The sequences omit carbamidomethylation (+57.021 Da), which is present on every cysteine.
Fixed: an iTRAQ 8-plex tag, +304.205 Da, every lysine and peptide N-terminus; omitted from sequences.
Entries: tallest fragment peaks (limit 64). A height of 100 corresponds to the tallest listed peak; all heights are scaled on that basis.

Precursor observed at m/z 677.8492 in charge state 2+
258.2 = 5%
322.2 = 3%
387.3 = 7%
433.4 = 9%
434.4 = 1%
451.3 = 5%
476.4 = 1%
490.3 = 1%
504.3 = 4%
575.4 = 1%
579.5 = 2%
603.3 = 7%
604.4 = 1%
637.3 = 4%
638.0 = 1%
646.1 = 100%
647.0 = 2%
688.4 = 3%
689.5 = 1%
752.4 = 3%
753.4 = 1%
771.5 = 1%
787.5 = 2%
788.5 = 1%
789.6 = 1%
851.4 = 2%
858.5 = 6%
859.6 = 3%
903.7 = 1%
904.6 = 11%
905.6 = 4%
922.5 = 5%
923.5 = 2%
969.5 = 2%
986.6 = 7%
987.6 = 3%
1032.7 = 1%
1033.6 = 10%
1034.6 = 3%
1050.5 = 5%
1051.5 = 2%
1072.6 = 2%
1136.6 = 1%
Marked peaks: 322.2: y2 +M[Oxidation]R; 451.3: y3 +E; 752.4: y6 +SVD; 851.4: y7 +V; 922.5: y8 +A; 433.4: b1 +Q; 504.3: b2 +A; 789.6: b5 +VSV; 904.6: b6 +D; 1033.6: b7 +E; 771.5: b5-18; 575.4: a3; 434.4: b1 13C; 753.4: y6 13C; 923.5: y8 13C; 1034.6: b7 13C
Candidate: QAVSVDEM[Oxidation]R
Certainty: 0.99
Formula: C48[13C]7H95N16[15N]O20S
Calculated mass: 1353.6865 Da
Error: -2.0 ppm
Intensity explained: 26%
Bond coverage: 6 of 8
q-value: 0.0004
Order not fixed by the main ion series: S4-V5, M8-R9

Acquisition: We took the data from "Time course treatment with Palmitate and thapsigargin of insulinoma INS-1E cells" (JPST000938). Species sampled: Rattus rattus. Sample conditions: material: INS-1E insulinoma cells; strain: INS-1E. The proteins had been digested by trypsin. Fragmentation by CID; spectra measured on LTQ Orbitrap Velos. Fragment masses are of low resolution, good to about 0.5 m/z.